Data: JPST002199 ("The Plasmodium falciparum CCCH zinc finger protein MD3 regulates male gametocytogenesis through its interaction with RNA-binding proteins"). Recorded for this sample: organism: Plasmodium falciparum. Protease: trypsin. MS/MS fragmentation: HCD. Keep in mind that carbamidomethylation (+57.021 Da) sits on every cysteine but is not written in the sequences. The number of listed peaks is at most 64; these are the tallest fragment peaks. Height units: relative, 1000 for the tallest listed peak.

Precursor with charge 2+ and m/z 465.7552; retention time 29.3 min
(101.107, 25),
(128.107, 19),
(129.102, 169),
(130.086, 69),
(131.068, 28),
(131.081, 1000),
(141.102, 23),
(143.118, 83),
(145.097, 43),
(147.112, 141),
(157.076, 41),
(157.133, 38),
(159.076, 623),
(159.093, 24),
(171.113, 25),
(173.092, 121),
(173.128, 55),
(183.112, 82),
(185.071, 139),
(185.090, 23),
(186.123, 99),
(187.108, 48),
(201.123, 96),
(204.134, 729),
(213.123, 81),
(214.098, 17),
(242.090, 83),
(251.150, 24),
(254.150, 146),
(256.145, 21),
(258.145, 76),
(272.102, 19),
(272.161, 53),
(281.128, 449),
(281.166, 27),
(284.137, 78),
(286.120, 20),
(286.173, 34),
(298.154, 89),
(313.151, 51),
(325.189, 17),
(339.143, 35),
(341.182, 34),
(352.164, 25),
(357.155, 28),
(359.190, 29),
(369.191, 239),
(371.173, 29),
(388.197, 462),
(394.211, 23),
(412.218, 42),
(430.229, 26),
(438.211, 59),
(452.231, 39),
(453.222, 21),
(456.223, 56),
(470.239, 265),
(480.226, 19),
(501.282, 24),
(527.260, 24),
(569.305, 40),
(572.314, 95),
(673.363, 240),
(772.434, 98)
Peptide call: GTVWKPDK (0.80); alternatively another sequence or form (0.20)
Marked peaks:
* 147.112 = y1
* 359.190 = y3
* 673.363 = y5
* 772.434 = y6
* 159.076 = b2
* 258.145 = b3
* 572.314 = b5
* 129.102 = y1-H2O
* 130.086 = y1-NH3
* 341.182 = y3-H2O
* 131.081 = a2
* 527.260 = int WKPD
* 101.107 = imm(K)
* 159.093 = imm(W)